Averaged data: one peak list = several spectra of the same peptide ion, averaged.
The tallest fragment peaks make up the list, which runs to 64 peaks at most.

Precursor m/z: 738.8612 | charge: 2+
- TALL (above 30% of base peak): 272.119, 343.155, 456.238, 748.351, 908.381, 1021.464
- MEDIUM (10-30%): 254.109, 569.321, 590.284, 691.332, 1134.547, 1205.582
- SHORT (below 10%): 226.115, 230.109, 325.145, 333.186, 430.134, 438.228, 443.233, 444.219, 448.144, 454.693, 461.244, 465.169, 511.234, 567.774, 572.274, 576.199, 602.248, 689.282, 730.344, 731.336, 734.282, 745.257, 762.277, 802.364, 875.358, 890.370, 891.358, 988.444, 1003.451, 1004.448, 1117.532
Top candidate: [Acetyl]-ASAALIC[Carbamidomethyl]GTEQWK
Match confidence: very strong, 99%
Other candidates: none found
Modified residues: acetylation on the N-terminus and carbamidomethylation on C7 | Theoretical neutral mass: 1475.7079 Da | Bonds covered: 9 of 12 | Species: Zea mays | Stretches of unproven order: A1-A3, W12-K13
Ions assigned:
333.186	y(2)
461.244	y(3)
590.284	y(4)
691.332	y(5)
748.351	y(6)
908.381	y(7)
454.693	y(7)++
1021.464	y(8)
511.234	y(8)++
1134.547	y(9)
567.774	y(9)++
1205.582	y(10)
272.119	b(3)
343.155	b(4)
456.238	b(5)
569.321	b(6)
443.233	y(3)-H2O
444.219	y(3)-NH3
572.274	y(4)-H2O
890.370	y(7)-H2O
891.358	y(7)-NH3
1003.451	y(8)-H2O
254.109	b(3)-H2O
325.145	b(4)-H2O
438.228	b(5)-H2O
730.344	precursor-NH3++
230.109	internal SAA
448.144	internal C[Carbamidomethyl]GTE

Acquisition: This one is from Zea mays. Fragmentation method: CID.